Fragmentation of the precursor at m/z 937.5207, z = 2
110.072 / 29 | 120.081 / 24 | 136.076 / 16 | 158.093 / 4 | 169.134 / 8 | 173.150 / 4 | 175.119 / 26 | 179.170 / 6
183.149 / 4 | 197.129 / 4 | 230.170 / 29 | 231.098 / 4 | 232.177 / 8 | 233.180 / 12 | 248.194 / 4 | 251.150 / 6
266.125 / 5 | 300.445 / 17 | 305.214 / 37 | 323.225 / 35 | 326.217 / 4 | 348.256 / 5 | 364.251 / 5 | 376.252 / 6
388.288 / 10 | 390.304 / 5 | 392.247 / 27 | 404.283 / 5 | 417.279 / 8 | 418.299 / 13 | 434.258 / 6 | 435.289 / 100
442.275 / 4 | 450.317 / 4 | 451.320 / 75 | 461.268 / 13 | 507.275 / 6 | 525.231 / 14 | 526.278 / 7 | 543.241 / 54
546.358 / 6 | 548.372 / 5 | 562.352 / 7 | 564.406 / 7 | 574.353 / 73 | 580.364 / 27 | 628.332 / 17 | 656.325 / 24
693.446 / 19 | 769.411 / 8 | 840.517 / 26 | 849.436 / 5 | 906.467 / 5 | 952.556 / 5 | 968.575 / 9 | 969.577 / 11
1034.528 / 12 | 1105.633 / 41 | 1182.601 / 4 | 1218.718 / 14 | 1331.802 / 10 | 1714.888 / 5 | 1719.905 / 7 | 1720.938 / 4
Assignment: [+304.2071]-SC[+47.9847]LLHQFIEK[+304.2071]
Est. probability: 90%
Theoretical neutral mass: 1873.0265 Da | Mass error: +0.2 ppm | Matched intensity: 51% | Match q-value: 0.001 | Neutral mass: 1873.027 Da | Stretches of unproven order: none
Fragment assignments:
110.072 / 29 = imm. H | 120.081 / 24 = imm. F | 136.076 / 16 = n/a | 158.093 / 4 = n/a | 169.134 / 8 = n/a | 173.150 / 4 = n/a | 175.119 / 26 = n/a | 179.170 / 6 = n/a
183.149 / 4 = n/a | 197.129 / 4 = n/a | 230.170 / 29 = n/a | 231.098 / 4 = n/a | 232.177 / 8 = n/a | 233.180 / 12 = n/a | 248.194 / 4 = n/a | 251.150 / 6 = internal LH
266.125 / 5 = internal HQ | 300.445 / 17 = n/a | 305.214 / 37 = whole tag | 323.225 / 35 = n/a | 326.217 / 4 = n/a | 348.256 / 5 = n/a | 364.251 / 5 = a1 | 376.252 / 6 = n/a
388.288 / 10 = n/a | 390.304 / 5 = n/a | 392.247 / 27 = b1 | 404.283 / 5 = n/a | 417.279 / 8 = n/a | 418.299 / 13 = n/a | 434.258 / 6 = n/a | 435.289 / 100 = n/a
442.275 / 4 = n/a | 450.317 / 4 = n/a | 451.320 / 75 = y1 | 461.268 / 13 = n/a | 507.275 / 6 = n/a | 525.231 / 14 = b2-H2O | 526.278 / 7 = internal LHQF | 543.241 / 54 = b2
546.358 / 6 = n/a | 548.372 / 5 = n/a | 562.352 / 7 = y2-H2O | 564.406 / 7 = n/a | 574.353 / 73 = n/a | 580.364 / 27 = y2 | 628.332 / 17 = a3 | 656.325 / 24 = b3
693.446 / 19 = y3 | 769.411 / 8 = b4 | 840.517 / 26 = y4 | 849.436 / 5 = n/a | 906.467 / 5 = b5 | 952.556 / 5 = n/a | 968.575 / 9 = y5 | 969.577 / 11 = y5 isotope
1034.528 / 12 = b6 | 1105.633 / 41 = y6 | 1182.601 / 4 = n/a | 1218.718 / 14 = y7 | 1331.802 / 10 = y8 | 1714.888 / 5 = n/a | 1719.905 / 7 = n/a | 1720.938 / 4 = n/a

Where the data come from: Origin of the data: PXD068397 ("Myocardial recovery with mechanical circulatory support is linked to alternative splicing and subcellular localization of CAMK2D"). Sample from Homo sapiens. Proteolysis was carried out with trypsin. Instrument for these spectra: Q Exactive HF-X. The software merged each recognised isotope cluster into one peak at charge 1.